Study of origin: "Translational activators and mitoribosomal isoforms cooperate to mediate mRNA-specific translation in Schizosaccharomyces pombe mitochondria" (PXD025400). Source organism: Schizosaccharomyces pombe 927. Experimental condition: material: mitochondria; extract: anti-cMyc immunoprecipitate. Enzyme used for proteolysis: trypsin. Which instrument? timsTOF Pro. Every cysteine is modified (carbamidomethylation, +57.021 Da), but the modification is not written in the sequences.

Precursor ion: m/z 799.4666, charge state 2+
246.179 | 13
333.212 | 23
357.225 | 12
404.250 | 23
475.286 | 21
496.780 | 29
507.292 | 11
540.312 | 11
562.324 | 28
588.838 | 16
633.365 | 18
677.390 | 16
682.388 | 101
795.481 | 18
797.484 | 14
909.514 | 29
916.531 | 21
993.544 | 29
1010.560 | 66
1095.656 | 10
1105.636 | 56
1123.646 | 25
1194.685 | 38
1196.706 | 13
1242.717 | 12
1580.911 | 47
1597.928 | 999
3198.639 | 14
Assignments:
  246.18 y2
  333.21 y3
  404.25 y4
  475.29 y5
  357.23 b3
  682.39 b6
  795.48 b7
  909.51 b8
  1010.56 b9
  1123.65 b10
  562.32 b10^2
  1194.69 b11
  633.37 b12^2
  993.54 b9-NH3
  496.78 b9-H2O^2
  1105.64 b10-H2O
  588.84 b11-H2O^2
  1095.66 a10
  1597.93 parent
Putative IDs: {"SIRPLDINTIAASVK": "99%"}
Mods: none
Formula: C70H124N20O22
Cleavages seen: 9 of 14
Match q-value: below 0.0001
Protein: Pyruvate dehydrogenase E1 component subunit beta, mitochondrial (pdb1, Q09171)
Residues whose order the peaks leave open: S1-R3, P4-D6, V14-K15